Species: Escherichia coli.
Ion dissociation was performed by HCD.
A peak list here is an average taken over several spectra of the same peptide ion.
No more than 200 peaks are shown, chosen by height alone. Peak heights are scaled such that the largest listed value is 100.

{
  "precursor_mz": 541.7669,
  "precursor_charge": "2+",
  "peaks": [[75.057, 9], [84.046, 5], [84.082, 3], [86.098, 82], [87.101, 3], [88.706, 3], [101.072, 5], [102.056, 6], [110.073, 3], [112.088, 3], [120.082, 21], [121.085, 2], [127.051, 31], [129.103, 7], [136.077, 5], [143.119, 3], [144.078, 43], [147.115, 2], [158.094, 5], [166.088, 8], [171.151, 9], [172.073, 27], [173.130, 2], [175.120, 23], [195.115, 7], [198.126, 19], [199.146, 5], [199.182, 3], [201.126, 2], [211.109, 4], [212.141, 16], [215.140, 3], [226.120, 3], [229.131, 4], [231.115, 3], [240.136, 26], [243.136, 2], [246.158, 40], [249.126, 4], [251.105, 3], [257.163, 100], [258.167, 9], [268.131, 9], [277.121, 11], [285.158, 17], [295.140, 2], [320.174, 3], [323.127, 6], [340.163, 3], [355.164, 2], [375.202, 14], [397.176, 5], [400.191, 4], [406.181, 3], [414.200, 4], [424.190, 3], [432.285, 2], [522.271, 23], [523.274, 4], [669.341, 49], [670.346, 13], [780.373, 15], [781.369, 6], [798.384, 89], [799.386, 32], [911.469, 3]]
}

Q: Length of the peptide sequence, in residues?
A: The peptide is 8 residues long.

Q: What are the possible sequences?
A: {"[+57.0215]-NIEFFEAR": 0.99}

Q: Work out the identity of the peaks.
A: a2 = 257.163 | y6 = 798.384 | imm. L/I = 86.098 | y5 = 669.341 | a1 = 144.078 | y2 = 246.158 | y6 isotope = 799.386 | b1 = 172.073 | y1 = 175.120 | y4 = 522.271 | imm. F = 120.082 | b2 = 285.158 | y6-H2O = 780.373 | y3 = 375.202 | y5 isotope = 670.346 | internal EF = 277.121 | b2-NH3 = 268.131 | a2 isotope = 258.167 | imm. E = 102.056 | y6-H2O isotope = 781.369 | y1-NH3 = 158.094 | imm. E-H2O = 84.046 | b3-NH3 = 397.176 | internal EF-CO = 249.126 | y2-NH3 = 229.131 | y4 isotope = 523.274 | b3 = 414.200 | y7 = 911.469 | imm. R-NH3 = 112.088 | internal EFF = 424.190 | imm. L/I isotope = 87.101 | internal IE-CO = 215.140 | internal EFF-H2O = 406.181 | internal IE = 243.136 | imm. F isotope = 121.085

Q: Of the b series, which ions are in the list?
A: b1, b2 and b3.

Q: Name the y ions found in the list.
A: y1, y2, y3, y4, y5, y6 and y7.